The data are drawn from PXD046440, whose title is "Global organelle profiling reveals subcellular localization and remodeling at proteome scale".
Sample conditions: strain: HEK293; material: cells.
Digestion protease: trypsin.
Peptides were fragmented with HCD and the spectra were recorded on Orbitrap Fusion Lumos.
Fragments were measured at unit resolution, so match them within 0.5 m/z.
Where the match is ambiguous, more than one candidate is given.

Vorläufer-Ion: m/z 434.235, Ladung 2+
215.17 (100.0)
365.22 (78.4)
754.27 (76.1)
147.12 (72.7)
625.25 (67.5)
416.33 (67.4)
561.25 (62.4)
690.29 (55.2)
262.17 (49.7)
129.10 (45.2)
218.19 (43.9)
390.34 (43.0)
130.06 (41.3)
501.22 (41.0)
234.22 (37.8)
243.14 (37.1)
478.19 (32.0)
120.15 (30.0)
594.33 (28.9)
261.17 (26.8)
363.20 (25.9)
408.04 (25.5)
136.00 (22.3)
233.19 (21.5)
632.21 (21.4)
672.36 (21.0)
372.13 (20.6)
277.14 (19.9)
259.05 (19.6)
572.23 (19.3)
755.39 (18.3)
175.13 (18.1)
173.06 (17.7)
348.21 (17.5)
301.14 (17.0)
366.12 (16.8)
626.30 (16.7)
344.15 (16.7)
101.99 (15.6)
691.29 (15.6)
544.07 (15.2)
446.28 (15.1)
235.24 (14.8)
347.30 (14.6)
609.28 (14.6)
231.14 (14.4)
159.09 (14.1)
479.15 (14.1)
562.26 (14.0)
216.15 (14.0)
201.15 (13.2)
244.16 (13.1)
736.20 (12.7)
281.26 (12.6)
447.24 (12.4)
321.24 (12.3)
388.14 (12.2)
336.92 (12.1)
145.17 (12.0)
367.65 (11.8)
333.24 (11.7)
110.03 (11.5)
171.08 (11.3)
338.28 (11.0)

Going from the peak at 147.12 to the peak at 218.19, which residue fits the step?
The difference is 71.07, which corresponds to alanine (A), residue mass 71.04.

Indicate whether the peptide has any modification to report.
Yes. To be listed: oxidation on M3.

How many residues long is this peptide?
It has 7 residues.

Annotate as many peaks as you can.
147.12 y1 +K, 218.19 y2 +A, 365.22 y3 +F, 478.19 y4 +I, 625.25 y5 +M(ox), 754.27 y6 +E, 243.14 b2 +LE, 390.34 b3 +M(ox), 129.10 y1-H2O, 201.15 y2-NH3, 347.30 y3-H2O, 348.21 y3-NH3, 372.13 b3-H2O, 215.17 a2, 120.15 immonium F, 366.12 y3 13C, 479.15 y4 13C, 626.30 y5 13C, 755.39 y6 13C

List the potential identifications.
LEM(ox)IFAK [almost certain]

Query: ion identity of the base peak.
The ion a2 accounts for m/z 215.17: the first 2 residues (LE), charge 1+, minus CO.

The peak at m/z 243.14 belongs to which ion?
Ion: b2. m/z: 243.14. Corresponds to the first 2 residues (LE), charge 1+.

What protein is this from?
Isoform 3 of CLIP-associating protein 2 (CLASP2, O75122-3, Homo sapiens), residues 216 to 222.

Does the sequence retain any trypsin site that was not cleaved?
None present.